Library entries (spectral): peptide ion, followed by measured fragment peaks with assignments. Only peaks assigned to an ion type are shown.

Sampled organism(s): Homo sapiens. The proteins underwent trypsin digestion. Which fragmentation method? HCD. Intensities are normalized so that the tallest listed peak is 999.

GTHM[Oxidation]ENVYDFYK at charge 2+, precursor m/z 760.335
m/z 136.08 I 999 immonium Y; m/z 110.07 I 950 immonium H; m/z 147.11 I 858 y1;
m/z 310.18 I 853 y2; m/z 728.33 I 840 precursor-CH4SO++; m/z 649.30 I 833 y10-CH4SO++;
m/z 681.30 I 829 y10++; m/z 296.14 I 732 b3; m/z 457.25 I 698 y3;
m/z 120.08 I 595 immonium F; m/z 129.10 I 535 y1-H2O; m/z 1160.53 I 460 y9-CH4SO;
m/z 130.09 I 453 y1-NH3; m/z 1077.49 I 373 y8; m/z 735.34 I 309 y5;
m/z 278.13 I 279 b3-H2O; m/z 1224.53 I 244 y9; m/z 948.45 I 235 y7;
m/z 785.33 I 217 b7; m/z 1063.42 I 215 b9; m/z 751.33 I 199 precursor-H2O++;
m/z 221.10 I 183 internal-TH-H2O; m/z 443.17 I 160 b4; m/z 999.42 I 150 b9-CH4SO;
m/z 379.17 I 143 b4-CH4SO; m/z 292.17 I 143 y2-H2O; m/z 279.10 I 141 internal-YD;
m/z 1210.49 I 133 b10; m/z 1146.49 I 127 b10-CH4SO; m/z 834.41 I 108 y6;
m/z 285.10 I 107 internal-HM[Oxidation]; m/z 532.21 I 100 b9++; m/z 686.26 I 93 b6;
m/z 508.22 I 74 b5-CH4SO; m/z 622.26 I 74 b6-CH4SO; m/z 768.31 I 68 b7-NH3;
m/z 239.12 I 68 internal-TH; m/z 1309.55 I 65 b11-CH4SO; m/z 1059.49 I 60 y8-H2O;
m/z 490.20 I 54 internal-M[Oxidation]ENV
Match confidence: confident

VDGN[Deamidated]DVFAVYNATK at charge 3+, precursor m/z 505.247
m/z 120.08 I 999 immonium F; m/z 136.08 I 390 immonium Y; m/z 596.31 I 293 y5;
m/z 695.38 I 174 y6; m/z 766.41 I 171 y7; m/z 129.10 I 122 y1-H2O;
m/z 147.11 I 116 y1; m/z 502.18 I 104 b5; m/z 143.12 I 104 internal-AV-CO;
m/z 248.16 I 102 y2; m/z 433.24 I 94 y4; m/z 278.11 I 87 internal-YN;
m/z 403.11 I 79 internal-DGN[Deamidated]D; m/z 288.08 I 76 internal-DGN[Deamidated]; m/z 484.17 I 70 b5-H2O;
m/z 130.09 I 66 y1-NH3; m/z 601.25 I 66 b6; m/z 187.11 I 64 a2;
m/z 215.10 I 62 b2; m/z 319.20 I 61 y3; m/z 219.11 I 54 internal-FA;
m/z 191.12 I 53 internal-FA-CO; m/z 171.11 I 48 internal-AV; m/z 349.15 I 46 internal-YNA;
m/z 579.28 I 45 y5-NH3; m/z 158.09 I 41 internal-NA-CO; m/z 387.15 I 36 b4;
m/z 173.06 I 36 internal-DG; m/z 231.06 I 33 internal-N[Deamidated]D; m/z 219.15 I 33 internal-VF-CO;
m/z 203.07 I 31 internal-N[Deamidated]D-CO; m/z 230.15 I 28 y2-H2O; m/z 247.15 I 28 internal-VF;
m/z 186.09 I 27 internal-NA; m/z 748.32 I 27 b7
Match confidence: confident

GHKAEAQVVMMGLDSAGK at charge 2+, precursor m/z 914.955
m/z 195.09 I 999 b2; m/z 362.20 I 773 y4; m/z 1008.49 I 735 y10;
m/z 909.42 I 694 y9; m/z 647.34 I 687 y7; m/z 817.92 I 660 y16++;
m/z 821.43 I 658 b8; m/z 394.22 I 590 b4; m/z 523.26 I 543 b5;
m/z 323.18 I 542 b3; m/z 920.50 I 516 b9; m/z 1506.73 I 483 y15;
m/z 778.38 I 463 y8; m/z 594.30 I 438 b6; m/z 1107.55 I 435 y11;
m/z 1306.65 I 384 y13; m/z 722.36 I 345 b7; m/z 906.45 I 330 precursor-NH3++;
m/z 477.23 I 275 y5; m/z 1435.70 I 264 y14; m/z 1182.57 I 257 b11;
m/z 1051.54 I 257 b10; m/z 1235.61 I 254 y12; m/z 905.95 I 216 precursor-H2O++;
m/z 376.21 I 206 b4-H2O; m/z 204.13 I 197 y2; m/z 129.10 I 183 y1-H2O;
m/z 275.17 I 161 y3; m/z 1468.72 I 146 b14 isotope; m/z 1467.71 I 132 b14;
m/z 167.09 I 131 a2; m/z 590.31 I 114 y6; m/z 804.40 I 110 b8-NH3;
m/z 813.39 I 95 b16++; m/z 305.17 I 93 b3-H2O; m/z 1352.69 I 86 b13;
m/z 110.07 I 84 immonium H; m/z 1218.59 I 82 y12-NH3; m/z 803.42 I 76 b8-H2O;
m/z 505.25 I 76 b5-H2O; m/z 576.29 I 69 b6-H2O; m/z 177.08 I 64 b2-H2O;
m/z 705.34 I 61 b7-NH3; m/z 329.18 I 59 internal-KAE; m/z 186.12 I 55 y2-H2O;
m/z 1239.60 I 52 b12; m/z 841.90 I 50 b17++; m/z 200.14 I 50 internal-KA;
m/z 903.48 I 50 b9-NH3
Match confidence: confident